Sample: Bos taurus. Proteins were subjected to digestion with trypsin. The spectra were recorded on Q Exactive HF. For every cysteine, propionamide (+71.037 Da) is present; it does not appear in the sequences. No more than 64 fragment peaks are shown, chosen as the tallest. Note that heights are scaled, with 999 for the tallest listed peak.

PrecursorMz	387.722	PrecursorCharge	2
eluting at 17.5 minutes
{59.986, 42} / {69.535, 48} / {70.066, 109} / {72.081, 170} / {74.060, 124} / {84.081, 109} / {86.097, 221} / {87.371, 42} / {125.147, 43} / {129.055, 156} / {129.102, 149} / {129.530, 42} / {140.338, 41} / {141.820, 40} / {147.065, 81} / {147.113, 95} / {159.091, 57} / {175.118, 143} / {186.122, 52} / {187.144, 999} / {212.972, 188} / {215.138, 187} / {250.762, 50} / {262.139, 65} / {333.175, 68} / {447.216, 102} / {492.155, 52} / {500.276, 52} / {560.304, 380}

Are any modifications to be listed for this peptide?
Modifications to report: none.

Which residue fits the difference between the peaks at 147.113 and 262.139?
The distance between the peaks is 115.026, which fits the residue mass of aspartate (D), 115.027.

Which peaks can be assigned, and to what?
y1 147.11, y2 262.14, y3 333.18, y4 447.22, y5 560.30, b2 215.14, y1-H2O 129.10, a1 74.06, a2 187.14, imm. K-NH3 84.08, imm. L/I 86.10

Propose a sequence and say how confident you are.
TIINADK (prob. 0.99)